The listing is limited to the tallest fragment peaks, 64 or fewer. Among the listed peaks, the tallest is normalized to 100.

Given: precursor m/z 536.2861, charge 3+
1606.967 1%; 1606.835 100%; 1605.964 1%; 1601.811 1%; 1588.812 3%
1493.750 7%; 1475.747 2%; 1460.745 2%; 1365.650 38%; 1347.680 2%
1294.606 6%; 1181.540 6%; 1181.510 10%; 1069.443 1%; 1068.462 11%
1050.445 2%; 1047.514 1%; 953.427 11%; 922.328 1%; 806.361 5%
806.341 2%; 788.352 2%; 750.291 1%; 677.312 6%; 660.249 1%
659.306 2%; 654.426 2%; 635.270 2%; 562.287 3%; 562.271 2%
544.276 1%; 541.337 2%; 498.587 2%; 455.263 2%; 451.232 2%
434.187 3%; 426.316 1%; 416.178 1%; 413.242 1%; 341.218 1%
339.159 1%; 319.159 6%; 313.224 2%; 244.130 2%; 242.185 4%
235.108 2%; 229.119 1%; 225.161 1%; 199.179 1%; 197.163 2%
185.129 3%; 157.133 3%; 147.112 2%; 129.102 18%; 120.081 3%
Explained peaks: y1 (147.11), y3 (319.16), y4 (434.19), y5 (562.29), y6 (677.31), y6++ (339.16), y7 (806.36), y8 (953.43), y9 (1068.46), y10 (1181.54), y11 (1294.61), y12 (1365.65), y13 (1493.75), y13+++ (498.59), b2 (242.19), b3 (313.22), b4 (426.32), b6 (654.43), b13 (1460.75), y1-H2O (129.10), y2-H2O (244.13), y4-H2O (416.18), y5-H2O (544.28), y6-H2O (659.31), y7-H2O (788.35), y9-H2O (1050.45), y12-H2O (1347.68), y13-H2O (1475.75), b2-NH3 (225.16), precursor (1606.84), internal-AL-CO (157.13), internal-AL (185.13), internal-LD (229.12), internal-ALLD (413.24), imm(F) (120.08)
Likeliest peptide: LKALLDFEDKDGDK
ID confidence: 99%
Formula: C71H115N17O25
Precursor error: +7.1 ppm
Explained intensity: 87%
Organism: Homo sapiens
Precursor neutral mass: 1605.836 Da
Residues whose order the peaks leave open: G12-D13

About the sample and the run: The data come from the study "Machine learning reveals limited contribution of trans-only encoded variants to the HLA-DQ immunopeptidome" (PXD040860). The biological source of the sample is Homo sapiens. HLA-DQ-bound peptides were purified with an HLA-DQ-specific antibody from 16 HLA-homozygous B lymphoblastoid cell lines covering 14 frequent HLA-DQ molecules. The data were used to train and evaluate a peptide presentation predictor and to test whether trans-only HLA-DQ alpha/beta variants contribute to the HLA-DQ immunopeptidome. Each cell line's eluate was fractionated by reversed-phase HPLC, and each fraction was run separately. Conditions of this sample: run type: fraction series; strain: IHW09061; material: HLA-homozygous B lymphoblastoid cells; medium: RPMI with 15% fetal bovine serum and sodium pyruvate; extract: HLA-DQ-bound peptides (SPVL3 antibody affinity eluate); fraction: RP-HPLC fraction 20. No protease was used to prepare these peptides. The experiment used TripleTOF 5600 as its mass spectrometer.